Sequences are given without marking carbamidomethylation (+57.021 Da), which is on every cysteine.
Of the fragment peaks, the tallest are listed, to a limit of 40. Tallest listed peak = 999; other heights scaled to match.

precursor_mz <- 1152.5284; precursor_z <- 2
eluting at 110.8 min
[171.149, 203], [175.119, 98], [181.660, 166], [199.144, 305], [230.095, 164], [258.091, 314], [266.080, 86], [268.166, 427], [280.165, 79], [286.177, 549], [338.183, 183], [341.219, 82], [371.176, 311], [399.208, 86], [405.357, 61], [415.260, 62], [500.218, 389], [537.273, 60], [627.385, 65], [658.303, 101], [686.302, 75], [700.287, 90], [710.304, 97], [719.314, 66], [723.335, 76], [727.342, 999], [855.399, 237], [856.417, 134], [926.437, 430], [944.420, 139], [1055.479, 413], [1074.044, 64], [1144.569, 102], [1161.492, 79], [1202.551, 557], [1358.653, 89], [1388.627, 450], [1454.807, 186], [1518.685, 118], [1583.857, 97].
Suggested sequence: VVSMPCLEWFEAQPYEYR
Confidence: 0.99
Formula: C106H150N24O30S2 | Calculated monoisotopic mass: 2303.0391 Da | Precursor error: +1.4 ppm | Share of listed intensity explained: 76% | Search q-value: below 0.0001 | Protein match: Transketolase (tkt, P9WG25) | Neutral mass: 2303.042 Da
Identified fragments: 171.149 a2, 175.119 y1, 199.144 b2, 230.095 internal PC-CO, 258.091 internal PC, 268.166 b3-H2O, 286.177 b3, 338.183 y2, 371.176 internal PCL, 399.208 b4-H2O, 500.218 internal PCLE, 686.302 y10-NH3²⁺, 727.342 y5, 855.399 y6, 926.437 y7, 944.420 y14²⁺, 1055.479 y8, 1202.551 y9, 1388.627 y10

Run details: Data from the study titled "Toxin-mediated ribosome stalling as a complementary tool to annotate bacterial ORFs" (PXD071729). Material from Mycobacterium tuberculosis H37Rv was analysed. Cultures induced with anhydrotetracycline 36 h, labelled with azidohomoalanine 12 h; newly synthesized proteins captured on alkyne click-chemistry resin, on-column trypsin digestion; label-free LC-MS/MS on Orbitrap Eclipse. The protease here was trypsin. Recorded on Orbitrap Eclipse.